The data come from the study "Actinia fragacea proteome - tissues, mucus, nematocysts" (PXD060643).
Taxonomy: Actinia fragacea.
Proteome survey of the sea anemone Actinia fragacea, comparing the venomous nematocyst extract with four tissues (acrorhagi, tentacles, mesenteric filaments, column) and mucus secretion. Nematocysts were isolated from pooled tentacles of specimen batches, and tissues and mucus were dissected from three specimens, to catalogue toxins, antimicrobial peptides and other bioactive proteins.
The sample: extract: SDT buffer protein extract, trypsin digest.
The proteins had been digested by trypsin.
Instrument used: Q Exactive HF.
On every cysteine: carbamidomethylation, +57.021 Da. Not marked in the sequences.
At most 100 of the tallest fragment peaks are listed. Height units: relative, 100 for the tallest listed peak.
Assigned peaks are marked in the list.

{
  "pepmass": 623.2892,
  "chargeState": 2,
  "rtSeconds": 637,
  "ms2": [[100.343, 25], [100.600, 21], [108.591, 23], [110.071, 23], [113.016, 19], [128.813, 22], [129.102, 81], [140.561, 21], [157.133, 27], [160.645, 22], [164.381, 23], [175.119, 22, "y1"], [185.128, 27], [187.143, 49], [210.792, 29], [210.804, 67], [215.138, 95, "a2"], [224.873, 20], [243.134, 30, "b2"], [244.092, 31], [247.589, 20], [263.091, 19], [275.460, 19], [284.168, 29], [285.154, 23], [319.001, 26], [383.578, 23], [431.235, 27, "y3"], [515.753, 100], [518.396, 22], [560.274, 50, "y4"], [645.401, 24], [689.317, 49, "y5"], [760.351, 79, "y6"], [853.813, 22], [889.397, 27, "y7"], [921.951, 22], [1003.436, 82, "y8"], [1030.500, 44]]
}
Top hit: LENEAEEQQR
ID confidence: very high, 99%
Modifications: none; Formula: C49H80N16O22; Theoretical neutral mass: 1244.5633 Da; Bond coverage: 7 of 9; From protein: High mobility group protein 20A-like isoform X1 (LOC116308220, A0A6P8J391); Location: 275-284; Order not fixed by the main ion series: L1-E2